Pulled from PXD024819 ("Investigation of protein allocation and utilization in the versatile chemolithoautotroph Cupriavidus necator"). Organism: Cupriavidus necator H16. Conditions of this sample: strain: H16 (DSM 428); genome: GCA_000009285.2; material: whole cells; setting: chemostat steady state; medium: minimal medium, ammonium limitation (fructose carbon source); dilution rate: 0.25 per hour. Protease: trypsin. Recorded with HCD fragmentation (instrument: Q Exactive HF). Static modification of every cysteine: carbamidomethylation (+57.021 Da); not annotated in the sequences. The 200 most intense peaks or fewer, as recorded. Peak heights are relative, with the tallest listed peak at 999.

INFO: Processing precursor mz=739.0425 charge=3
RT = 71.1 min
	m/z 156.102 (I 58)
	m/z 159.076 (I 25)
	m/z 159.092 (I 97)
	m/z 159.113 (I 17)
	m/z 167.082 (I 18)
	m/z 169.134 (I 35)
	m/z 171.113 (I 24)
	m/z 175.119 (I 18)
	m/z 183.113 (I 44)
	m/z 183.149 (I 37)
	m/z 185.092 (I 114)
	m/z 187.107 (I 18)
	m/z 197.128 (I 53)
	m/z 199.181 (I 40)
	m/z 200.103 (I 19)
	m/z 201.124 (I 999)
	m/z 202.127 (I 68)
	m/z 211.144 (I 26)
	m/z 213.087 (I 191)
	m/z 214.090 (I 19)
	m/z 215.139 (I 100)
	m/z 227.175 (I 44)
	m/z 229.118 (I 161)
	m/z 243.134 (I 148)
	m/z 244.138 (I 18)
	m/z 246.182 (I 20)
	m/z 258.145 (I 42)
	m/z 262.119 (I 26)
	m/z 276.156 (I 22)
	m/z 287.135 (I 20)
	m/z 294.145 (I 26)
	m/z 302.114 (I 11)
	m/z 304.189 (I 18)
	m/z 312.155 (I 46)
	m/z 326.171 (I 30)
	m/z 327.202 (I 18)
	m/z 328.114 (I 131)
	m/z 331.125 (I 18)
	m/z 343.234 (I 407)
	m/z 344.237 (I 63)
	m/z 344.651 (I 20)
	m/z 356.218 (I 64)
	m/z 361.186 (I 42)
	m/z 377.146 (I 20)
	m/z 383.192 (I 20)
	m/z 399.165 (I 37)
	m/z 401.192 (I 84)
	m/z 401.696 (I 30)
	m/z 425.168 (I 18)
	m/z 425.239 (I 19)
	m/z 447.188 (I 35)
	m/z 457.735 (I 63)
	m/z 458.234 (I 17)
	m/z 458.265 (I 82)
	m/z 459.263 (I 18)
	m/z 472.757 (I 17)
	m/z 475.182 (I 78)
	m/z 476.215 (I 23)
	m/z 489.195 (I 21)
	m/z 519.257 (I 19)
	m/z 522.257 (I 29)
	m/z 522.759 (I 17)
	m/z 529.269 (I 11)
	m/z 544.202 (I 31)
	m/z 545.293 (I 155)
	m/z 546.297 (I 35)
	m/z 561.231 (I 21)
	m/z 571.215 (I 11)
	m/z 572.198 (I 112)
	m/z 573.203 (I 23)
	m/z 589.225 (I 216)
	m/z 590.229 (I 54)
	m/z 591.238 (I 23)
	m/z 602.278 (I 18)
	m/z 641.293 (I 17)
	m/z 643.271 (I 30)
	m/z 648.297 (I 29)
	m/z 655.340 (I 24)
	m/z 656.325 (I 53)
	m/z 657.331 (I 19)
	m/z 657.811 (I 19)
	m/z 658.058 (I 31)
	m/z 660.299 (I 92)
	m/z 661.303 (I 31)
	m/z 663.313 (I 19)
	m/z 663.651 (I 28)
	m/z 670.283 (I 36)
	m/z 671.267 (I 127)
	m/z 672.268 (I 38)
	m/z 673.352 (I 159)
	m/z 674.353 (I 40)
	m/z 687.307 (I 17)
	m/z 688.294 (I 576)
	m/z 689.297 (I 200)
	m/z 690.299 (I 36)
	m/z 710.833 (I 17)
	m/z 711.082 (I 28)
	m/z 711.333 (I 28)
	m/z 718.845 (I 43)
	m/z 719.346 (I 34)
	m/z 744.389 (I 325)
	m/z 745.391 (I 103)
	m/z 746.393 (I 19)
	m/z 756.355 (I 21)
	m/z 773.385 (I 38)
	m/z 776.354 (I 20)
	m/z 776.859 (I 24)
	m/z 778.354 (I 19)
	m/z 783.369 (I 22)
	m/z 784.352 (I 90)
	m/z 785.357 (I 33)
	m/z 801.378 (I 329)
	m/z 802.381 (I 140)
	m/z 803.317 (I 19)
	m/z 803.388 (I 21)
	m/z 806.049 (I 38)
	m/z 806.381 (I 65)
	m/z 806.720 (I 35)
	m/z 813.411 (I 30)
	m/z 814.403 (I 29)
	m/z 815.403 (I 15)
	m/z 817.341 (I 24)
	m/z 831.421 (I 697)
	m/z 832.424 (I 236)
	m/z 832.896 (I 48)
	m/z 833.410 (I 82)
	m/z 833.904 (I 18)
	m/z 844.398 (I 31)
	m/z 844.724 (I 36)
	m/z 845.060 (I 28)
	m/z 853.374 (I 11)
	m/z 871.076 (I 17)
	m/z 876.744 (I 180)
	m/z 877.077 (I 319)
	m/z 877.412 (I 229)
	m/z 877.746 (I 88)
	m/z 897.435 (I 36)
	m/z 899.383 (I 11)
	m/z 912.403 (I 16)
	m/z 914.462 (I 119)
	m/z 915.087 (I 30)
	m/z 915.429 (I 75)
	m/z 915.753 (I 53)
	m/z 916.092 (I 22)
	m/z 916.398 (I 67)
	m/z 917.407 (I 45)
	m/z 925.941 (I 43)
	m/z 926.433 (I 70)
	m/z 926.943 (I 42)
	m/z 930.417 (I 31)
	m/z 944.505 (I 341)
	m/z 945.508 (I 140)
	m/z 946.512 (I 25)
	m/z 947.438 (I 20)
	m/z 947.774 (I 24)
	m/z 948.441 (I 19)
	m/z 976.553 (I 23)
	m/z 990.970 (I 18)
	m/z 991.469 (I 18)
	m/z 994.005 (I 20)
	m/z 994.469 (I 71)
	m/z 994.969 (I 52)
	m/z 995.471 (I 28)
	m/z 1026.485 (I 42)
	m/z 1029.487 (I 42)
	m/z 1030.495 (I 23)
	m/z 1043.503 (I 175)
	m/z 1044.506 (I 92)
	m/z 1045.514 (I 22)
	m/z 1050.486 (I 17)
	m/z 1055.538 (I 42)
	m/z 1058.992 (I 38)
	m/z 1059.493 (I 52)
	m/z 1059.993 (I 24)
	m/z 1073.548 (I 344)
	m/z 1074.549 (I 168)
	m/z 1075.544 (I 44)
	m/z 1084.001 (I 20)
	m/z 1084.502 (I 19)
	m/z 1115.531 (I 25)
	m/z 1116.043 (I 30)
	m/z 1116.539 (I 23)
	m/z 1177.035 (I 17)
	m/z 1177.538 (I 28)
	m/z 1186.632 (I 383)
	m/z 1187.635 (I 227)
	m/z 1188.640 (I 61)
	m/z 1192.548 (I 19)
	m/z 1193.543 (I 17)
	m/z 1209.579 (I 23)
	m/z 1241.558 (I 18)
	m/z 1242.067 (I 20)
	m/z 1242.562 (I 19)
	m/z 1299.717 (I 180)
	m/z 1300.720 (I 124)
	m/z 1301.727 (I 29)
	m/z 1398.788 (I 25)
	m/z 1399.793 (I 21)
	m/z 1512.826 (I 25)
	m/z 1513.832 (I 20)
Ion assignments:
| m/z | ion |
|---|---|
| 246.182 | y2 |
| 343.234 | y3 |
| 458.265 | y4 |
| 545.293 | y5 |
| 673.352 | y6 |
| 744.389 | y7 |
| 831.421 | y8 |
| 944.505 | y9 |
| 472.757 | y9^2 |
| 1073.548 | y10 |
| 1186.632 | y11 |
| 1299.717 | y12 |
| 1398.788 | y13 |
| 1512.826 | y14 |
| 994.005 | y18^2 |
| 229.118 | b2 |
| 326.171 | b3 |
| 817.341 | b7 |
| 916.398 | b8 |
| 1029.487 | b9 |
| 655.340 | y6-18 |
| 656.325 | y6-17 |
| 813.411 | y8-18 |
| 1055.538 | y10-18 |
| 899.383 | b8-17 |
| 201.124 | a2 |
| 159.076 | internal SA |
| 169.134 | internal PV-28 |
| 183.149 | internal IP-28 |
| 185.092 | internal PN[Deamidated]-28 |
| 197.128 | internal PV |
| 199.181 | internal II-28 |
| 200.103 | internal AQ |
| 211.144 | internal IP |
| 213.087 | internal PN[Deamidated] |
| 215.139 | internal IE-28 |
| 227.175 | internal II |
| 243.134 | internal IE |
| 262.119 | internal FN |
| 287.135 | internal SAQ |
| 312.155 | internal DPV |
| 327.202 | internal NVI |
| 328.114 | internal PN[Deamidated]D |
| 331.125 | internal QSD |
| 356.218 | internal IIE |
| 361.186 | internal FNV |
| 377.146 | internal DFN |
| 475.182 | internal PN[Deamidated]DF |
| 476.215 | internal DFNV |
| 589.225 | internal PN[Deamidated]DFN |
| 688.294 | internal PN[Deamidated]DFNV |
| 202.127 | a2 13C |
| 214.090 | internal PN[Deamidated] 13C |
| 244.138 | internal IE 13C |
| 344.237 | y3 13C |
| 546.297 | y5 13C |
| 590.229 | internal PN[Deamidated]DFN 13C |
| 657.331 | y6-17 13C |
| 674.353 | y6 13C |
| 689.297 | internal PN[Deamidated]DFNV 13C |
| 690.299 | internal PN[Deamidated]DFNV 13C2 |
| 745.391 | y7 13C |
| 746.393 | y7 13C2 |
| 832.424 | y8 13C |
| 917.407 | b8 13C |
| 945.508 | y9 13C |
| 946.512 | y9 13C2 |
| 1030.495 | b9 13C |
| 1074.549 | y10 13C |
| 1075.544 | y10 13C2 |
| 1187.635 | y11 13C |
| 1188.640 | y11 13C2 |
| 1300.720 | y12 13C |
| 1301.727 | y12 13C2 |
| 1399.793 | y13 13C |
| 1513.832 | y14 13C |
Sequences that fit:
1. DIPN[Deamidated]DFNVIIEISAQSDPVK (prob. 0.70)
2. DIPNDFN[Deamidated]VIIEISAQSDPVK (prob. 0.25)
Localization is not certain.
Source protein: Inorganic pyrophosphatase (ppa, Q0KDM7); Position in protein: 11-30; Protein's organism: Cupriavidus necator